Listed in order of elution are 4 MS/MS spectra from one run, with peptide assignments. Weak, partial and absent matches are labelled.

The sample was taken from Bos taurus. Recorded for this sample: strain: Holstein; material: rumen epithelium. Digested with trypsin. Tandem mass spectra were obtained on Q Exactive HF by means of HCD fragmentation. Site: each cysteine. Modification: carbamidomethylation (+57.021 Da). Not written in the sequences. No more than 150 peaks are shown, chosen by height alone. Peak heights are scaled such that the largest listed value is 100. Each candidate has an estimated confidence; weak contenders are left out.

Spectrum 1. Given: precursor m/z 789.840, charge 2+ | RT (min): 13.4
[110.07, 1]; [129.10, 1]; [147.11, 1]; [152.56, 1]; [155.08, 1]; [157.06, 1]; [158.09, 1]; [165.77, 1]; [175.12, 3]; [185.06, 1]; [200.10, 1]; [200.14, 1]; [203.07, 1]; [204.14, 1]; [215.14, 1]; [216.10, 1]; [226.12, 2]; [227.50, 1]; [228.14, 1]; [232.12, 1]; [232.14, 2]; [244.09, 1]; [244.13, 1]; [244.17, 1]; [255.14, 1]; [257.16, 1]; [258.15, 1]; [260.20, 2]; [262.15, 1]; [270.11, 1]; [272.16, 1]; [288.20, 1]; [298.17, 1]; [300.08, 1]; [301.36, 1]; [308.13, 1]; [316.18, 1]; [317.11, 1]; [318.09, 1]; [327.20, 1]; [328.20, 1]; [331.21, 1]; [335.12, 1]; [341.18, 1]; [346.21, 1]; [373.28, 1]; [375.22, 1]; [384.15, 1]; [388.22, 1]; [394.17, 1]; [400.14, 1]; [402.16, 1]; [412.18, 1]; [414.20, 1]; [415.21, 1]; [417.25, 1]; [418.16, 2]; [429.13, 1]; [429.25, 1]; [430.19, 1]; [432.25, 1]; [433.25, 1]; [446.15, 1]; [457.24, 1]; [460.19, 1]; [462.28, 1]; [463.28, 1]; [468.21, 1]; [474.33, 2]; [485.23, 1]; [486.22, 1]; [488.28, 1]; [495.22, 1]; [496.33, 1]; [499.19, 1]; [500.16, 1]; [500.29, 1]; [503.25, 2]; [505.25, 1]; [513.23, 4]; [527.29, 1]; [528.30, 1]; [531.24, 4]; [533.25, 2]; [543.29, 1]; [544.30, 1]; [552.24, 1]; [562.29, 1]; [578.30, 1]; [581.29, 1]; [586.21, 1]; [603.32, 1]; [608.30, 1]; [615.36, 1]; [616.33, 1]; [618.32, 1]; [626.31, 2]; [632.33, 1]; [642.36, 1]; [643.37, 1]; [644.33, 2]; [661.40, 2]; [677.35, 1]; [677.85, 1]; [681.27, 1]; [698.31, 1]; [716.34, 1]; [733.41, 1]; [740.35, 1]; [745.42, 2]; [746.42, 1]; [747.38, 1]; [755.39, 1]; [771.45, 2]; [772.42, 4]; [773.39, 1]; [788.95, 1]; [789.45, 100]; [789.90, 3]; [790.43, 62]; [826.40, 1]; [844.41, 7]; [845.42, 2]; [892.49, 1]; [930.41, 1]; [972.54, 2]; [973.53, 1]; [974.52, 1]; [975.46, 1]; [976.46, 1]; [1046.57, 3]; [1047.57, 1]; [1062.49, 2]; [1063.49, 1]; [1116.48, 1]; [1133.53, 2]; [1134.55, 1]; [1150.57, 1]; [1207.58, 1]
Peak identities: 147.11 y1 | 346.21 y3 | 417.25 y4 | 632.33 y6 | 747.38 y7 | 844.41 y8 | 975.46 y9 | 1062.49 y10 | 1133.53 y11 | 203.07 b2 | 318.09 b3 | 446.15 b4 | 129.10 y1-H2O | 257.16 y2-H2O | 258.15 y2-NH3 | 500.29 y5-H2O | 826.40 y8-H2O | 414.20 y8-NH3++ | 1116.48 y11-NH3 | 185.06 b2-H2O | 300.08 b3-H2O | 429.13 b4-NH3 | 500.16 b5-NH3 | 586.21 b6-H2O | 418.16 a4 | 402.16 int. SDQA | 845.42 y8 isotope | 1063.49 y10 isotope
Possible sequences:
#1 N(+0.98)SDQASMPDNTAAQK | 95%
Theoretical neutral mass: 1577.6628 Da; Protein match: Myosin-9 (MYH9, F1MQ37); Residues: 359-373; Protein's organism: Bos taurus

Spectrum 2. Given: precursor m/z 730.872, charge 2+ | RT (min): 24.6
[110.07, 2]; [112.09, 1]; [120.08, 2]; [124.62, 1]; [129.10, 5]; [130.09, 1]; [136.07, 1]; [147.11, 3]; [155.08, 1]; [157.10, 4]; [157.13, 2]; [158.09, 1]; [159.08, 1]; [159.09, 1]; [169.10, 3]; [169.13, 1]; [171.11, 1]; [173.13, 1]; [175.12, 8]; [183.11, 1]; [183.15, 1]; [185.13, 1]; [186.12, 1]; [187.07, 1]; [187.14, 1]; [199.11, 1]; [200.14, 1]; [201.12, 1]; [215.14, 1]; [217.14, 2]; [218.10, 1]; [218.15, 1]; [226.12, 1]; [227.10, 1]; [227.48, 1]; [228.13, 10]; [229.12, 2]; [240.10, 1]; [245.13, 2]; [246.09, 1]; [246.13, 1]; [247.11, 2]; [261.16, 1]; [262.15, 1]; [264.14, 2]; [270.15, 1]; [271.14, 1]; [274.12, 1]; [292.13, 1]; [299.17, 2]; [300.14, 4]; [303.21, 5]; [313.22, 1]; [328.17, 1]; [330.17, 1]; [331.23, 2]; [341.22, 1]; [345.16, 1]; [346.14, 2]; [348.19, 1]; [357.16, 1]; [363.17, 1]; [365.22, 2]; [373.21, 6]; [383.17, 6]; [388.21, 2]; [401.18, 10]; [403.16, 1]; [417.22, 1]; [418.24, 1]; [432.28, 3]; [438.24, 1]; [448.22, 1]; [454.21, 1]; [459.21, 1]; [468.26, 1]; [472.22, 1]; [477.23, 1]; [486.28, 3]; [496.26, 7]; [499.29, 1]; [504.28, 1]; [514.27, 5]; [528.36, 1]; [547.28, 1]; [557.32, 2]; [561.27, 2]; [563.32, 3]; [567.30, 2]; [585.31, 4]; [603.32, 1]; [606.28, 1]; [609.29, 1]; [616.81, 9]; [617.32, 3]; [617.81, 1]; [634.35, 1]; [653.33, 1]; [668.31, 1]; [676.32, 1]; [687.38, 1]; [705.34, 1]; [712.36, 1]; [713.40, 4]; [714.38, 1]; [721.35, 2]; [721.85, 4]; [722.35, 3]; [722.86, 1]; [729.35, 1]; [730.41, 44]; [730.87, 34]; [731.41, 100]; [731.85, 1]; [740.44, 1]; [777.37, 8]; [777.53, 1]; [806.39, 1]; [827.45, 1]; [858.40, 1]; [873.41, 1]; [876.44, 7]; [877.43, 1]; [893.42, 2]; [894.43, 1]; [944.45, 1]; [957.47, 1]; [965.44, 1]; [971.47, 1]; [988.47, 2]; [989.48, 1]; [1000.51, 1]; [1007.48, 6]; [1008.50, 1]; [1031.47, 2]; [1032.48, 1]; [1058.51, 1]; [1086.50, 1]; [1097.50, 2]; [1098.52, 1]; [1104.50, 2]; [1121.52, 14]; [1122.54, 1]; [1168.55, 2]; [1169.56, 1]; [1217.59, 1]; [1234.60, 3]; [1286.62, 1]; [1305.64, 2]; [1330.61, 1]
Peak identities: 175.12 y1 | 303.21 y2 | 418.24 y3 | 547.28 y4 | 676.32 y5 | 777.37 y6 | 876.44 y7 | 157.10 b2 | 228.13 b3 | 341.22 b4 | 438.24 b5 | 585.31 b6 | 1286.62 b12 | 158.09 y1-NH3 | 567.30 b6-H2O | 129.10 a2 | 200.14 a3 | 313.22 a4 | 730.87 precursor++ | 330.17 int. VTE | 348.19 int. FVT | 459.21 int. VTEE | 477.23 int. FVTE | 112.09 Imm-R-NH3 | 120.08 Imm-F
Possible sequences:
#1 GVAIN(-17.03)FVTEEDKR | 70%

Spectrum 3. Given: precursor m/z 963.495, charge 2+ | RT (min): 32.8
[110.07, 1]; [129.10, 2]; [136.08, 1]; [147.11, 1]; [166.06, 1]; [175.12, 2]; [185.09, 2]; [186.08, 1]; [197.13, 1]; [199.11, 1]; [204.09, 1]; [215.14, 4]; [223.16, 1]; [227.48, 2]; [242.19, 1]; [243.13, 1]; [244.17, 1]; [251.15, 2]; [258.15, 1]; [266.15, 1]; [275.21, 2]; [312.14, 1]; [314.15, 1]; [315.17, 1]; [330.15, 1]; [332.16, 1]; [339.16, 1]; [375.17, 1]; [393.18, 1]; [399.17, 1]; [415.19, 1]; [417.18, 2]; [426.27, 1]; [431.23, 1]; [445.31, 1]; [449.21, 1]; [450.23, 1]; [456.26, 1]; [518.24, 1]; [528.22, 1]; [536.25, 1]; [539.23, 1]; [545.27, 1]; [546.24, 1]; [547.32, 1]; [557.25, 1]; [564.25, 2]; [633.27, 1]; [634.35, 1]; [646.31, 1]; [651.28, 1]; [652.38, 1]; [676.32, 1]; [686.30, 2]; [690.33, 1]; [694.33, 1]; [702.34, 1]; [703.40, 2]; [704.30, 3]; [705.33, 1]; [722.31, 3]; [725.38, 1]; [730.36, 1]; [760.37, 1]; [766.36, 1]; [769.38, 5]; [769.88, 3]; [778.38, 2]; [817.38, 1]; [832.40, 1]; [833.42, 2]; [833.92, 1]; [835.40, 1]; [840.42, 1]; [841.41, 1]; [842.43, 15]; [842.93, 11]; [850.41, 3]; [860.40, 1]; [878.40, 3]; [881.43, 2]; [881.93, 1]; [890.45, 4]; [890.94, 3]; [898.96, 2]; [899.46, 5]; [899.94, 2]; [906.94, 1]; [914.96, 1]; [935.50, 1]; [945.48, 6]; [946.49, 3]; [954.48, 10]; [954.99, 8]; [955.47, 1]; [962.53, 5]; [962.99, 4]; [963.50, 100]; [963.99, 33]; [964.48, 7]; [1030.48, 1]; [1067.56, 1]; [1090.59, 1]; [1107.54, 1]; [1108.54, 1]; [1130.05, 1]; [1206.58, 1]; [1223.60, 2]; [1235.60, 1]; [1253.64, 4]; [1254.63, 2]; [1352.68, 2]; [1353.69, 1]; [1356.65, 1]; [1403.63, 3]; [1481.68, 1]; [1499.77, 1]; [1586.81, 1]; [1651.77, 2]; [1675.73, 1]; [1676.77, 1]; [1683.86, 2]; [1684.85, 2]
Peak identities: 147.11 y1 | 275.21 y2 | 445.31 y4 | 703.40 y6 | 840.42 y7 | 1067.56 y9 | 1253.64 y11 | 1352.68 y12 | 1499.77 y13 | 1586.81 y14 | 1683.86 y15 | 842.43 y15++ | 898.96 y16++ | 243.13 b2 | 1223.60 b11 | 1481.68 b13 | 1651.77 b15 | 890.45 b16++ | 129.10 y1-H2O | 1235.60 y11-H2O | 833.42 y15-H2O++ | 841.41 b8-H2O | 1206.58 b11-NH3 | 817.38 b15-H2O++ | 881.43 b16-H2O++ | 215.14 a2 | 954.48 precursor-H2O++ | 315.17 int. GEK | 332.16 int. PSF | 833.92 y15-H2O++ isotope | 842.93 y15++ isotope | 881.93 b16-H2O++ isotope | 954.99 precursor-H2O++ isotope | 1353.69 y12 isotope | 1684.85 y15 isotope
Possible sequences:
#1 ELPSFVGEKVDEEGLKK plus a sodium ion in place of a proton (+21.982 Da), site not determined | 90%
Protein match: Protein S100-A2 (S100A2, P10462); Residues: 41-57; Protein's organism: Bos taurus

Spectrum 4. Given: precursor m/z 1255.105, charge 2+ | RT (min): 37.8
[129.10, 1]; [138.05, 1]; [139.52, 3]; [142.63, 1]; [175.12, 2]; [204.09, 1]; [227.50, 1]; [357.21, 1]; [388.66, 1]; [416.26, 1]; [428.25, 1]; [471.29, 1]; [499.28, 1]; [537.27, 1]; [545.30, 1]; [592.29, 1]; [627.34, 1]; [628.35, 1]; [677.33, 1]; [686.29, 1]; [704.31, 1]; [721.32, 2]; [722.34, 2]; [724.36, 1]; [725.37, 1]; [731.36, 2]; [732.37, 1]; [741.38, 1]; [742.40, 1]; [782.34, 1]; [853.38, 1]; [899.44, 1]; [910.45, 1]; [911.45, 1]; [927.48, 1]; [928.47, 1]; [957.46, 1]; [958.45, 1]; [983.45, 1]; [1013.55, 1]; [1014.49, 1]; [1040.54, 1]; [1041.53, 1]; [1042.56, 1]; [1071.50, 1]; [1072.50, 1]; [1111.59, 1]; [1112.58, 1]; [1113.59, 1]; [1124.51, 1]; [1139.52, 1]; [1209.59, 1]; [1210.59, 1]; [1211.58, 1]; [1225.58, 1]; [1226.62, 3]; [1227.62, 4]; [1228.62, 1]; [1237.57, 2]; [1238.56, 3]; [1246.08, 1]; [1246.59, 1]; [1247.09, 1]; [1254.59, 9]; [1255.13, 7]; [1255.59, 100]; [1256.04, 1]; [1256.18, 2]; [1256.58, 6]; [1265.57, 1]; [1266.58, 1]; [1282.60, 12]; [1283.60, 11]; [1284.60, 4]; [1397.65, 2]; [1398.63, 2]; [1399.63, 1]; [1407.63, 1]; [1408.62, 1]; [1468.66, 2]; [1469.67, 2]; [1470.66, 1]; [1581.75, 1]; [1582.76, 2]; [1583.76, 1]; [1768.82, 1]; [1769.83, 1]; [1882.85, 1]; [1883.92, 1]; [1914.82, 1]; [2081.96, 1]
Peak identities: 175.12 y1 | 416.26 y3 | 545.30 y4 | 731.36 y6 | 957.46 y8 | 1014.49 y9 | 1071.50 y10 | 1282.60 y12 | 1397.65 y13 | 1468.66 y14 | 1581.75 y15 | 357.21 b3 | 428.25 b4 | 499.28 b5 | 627.34 b6 | 741.38 b7 | 927.48 b8 | 1040.54 b9 | 1111.59 b10 | 1226.62 b11 | 1265.57 y12-NH3 | 724.36 b7-NH3 | 910.45 b8-NH3 | 1209.59 b11-NH3 | 471.29 a5 | 1246.08 precursor-NH3++ | 725.37 b7-NH3 isotope | 732.37 y6 isotope | 911.45 b8-NH3 isotope | 1072.50 y10 isotope | 1210.59 b11-NH3 isotope | 1227.62 b11 isotope | 1228.62 b11 2nd isotope | 1246.59 precursor-NH3++ isotope | 1247.09 precursor-NH3++ 2nd isotope | 1283.60 y12 isotope | 1284.60 y12 2nd isotope | 1469.67 y14 isotope | 1582.76 y15 isotope | 1583.76 y15 2nd isotope
Possible sequences:
#1 KIDAAQNWLADPNGGPEGEEQIR as its M+1 isotope | 90%
Theoretical neutral mass: 2507.2041 Da; Protein match: Vinculin (VCL, A0ABI0NNT6); Residues: 387-409; Protein's organism: Bos taurus